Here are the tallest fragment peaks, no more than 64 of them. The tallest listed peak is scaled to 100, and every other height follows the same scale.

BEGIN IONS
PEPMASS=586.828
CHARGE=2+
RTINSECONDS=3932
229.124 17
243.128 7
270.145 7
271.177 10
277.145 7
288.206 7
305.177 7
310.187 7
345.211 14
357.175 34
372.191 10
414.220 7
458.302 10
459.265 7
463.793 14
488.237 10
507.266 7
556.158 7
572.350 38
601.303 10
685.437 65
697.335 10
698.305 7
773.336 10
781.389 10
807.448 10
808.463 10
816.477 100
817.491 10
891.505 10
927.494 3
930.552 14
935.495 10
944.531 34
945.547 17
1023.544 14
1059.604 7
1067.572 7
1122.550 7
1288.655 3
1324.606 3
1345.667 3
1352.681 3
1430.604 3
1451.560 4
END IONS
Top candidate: DLQMINIGLR
Match probability: 99%
Modifications: none | Chemical formula: C50H89N15O15S | Calculated monoisotopic mass: 1171.6383 Da | Bonds covered: 6 of 9 | Stretches of unproven order: D1-L2, I7-G8, L9-R10
Identified fragments: 271.18 = y2-NH3, 288.21 = y2, 357.18 = b3, 458.30 = y4, 572.35 = y5, 601.30 = b5, 685.44 = y6, 697.34 = b6-H2O, 698.31 = b6-NH3, 816.48 = y7, 927.49 = y8-NH3, 944.53 = y8

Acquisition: The specimen is from Oncorhynchus mykiss. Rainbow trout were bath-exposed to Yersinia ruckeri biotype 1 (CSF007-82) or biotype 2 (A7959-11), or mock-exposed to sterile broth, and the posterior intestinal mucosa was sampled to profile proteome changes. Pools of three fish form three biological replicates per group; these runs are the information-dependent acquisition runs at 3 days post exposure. The sample: material: posterior intestinal mucosa; treatment: Yersinia ruckeri biotype 1 (CSF007-82) bath exposure; time: 3 days post exposure; extract: FASP tryptic digest. Digestion: trypsin. Note that the instrument was TripleTOF 5600.